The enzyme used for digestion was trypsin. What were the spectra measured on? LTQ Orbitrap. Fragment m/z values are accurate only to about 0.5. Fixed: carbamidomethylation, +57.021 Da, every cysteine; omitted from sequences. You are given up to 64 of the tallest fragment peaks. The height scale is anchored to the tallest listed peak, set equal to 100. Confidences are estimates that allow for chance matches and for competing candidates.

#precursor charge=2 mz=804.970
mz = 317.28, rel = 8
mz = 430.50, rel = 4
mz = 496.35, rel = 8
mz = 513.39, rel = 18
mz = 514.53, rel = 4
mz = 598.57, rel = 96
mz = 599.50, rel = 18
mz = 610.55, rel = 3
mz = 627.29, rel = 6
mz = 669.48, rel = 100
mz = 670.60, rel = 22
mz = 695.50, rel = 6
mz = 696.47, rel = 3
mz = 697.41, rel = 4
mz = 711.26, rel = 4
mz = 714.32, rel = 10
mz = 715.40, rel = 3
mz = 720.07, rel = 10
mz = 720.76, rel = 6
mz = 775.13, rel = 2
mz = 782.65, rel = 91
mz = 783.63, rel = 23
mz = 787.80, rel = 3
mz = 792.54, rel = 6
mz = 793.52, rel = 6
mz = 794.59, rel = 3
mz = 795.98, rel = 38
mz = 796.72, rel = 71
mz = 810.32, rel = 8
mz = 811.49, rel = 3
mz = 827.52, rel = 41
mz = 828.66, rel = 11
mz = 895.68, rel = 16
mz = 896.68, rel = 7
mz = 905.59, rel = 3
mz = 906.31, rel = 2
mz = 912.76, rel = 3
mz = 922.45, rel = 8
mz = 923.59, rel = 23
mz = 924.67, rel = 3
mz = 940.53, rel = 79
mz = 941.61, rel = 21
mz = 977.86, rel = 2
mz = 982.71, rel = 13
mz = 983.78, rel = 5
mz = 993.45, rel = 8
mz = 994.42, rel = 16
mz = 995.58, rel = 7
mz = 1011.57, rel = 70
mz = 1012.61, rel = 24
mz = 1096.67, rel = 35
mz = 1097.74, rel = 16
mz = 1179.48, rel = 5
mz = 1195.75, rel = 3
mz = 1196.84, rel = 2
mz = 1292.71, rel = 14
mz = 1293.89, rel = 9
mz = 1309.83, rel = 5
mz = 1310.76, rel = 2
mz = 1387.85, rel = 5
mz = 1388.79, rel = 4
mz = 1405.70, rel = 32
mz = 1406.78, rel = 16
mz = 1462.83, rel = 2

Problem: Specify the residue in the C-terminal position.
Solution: Lysine, symbol K.

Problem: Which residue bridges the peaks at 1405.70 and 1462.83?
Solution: It works out to 57.13, which fits glycine (G) (residue mass 57.02).

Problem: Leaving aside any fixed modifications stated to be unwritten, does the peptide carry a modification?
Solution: Negative.

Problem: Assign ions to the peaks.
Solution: 317.28 y3 +LGK; 669.48 y7; 782.65 y8 +I; 895.68 y9 +I; 982.71 y10 +S; 1096.67 y11 +N; 1195.75 y12 +V; 1309.83 y13 +N; 720.07 y14^2+ +E; 513.39 b5; 627.29 b6 +N; 714.32 b7 +S; 827.52 b8 +I; 940.53 b9 +I; 1011.57 b10 +A; 1292.71 b13 +PAL; 1405.70 b14 +L; 1462.83 b15 +G; 496.35 b5-17; 697.41 b7-17; 922.45 b9-18; 923.59 b9-17; 1387.85 b14-18; 598.57 y6 or y12^2+; 795.98 precursor-18^2+; 514.53 b5 iso1; 670.60 y7 iso1; 715.40 b7 iso1; 783.63 y8 iso1; 828.66 b8 iso1; 896.68 y9 iso1; 924.67 b9-17 iso1; 941.61 b9 iso1; 983.78 y10 iso1; 1012.61 b10 iso1; 1097.74 y11 iso1; 1196.84 y12 iso1; 1293.89 b13 iso1; 1310.76 y13 iso1; 1406.78 b14 iso1

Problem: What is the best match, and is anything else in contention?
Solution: AVENVNSIIAPALLGK (confidence 0.99)

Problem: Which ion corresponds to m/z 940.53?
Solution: The peak at m/z 940.53 is assigned to b9, which represents the first 9 residues (AVENVNSII), charge 1+.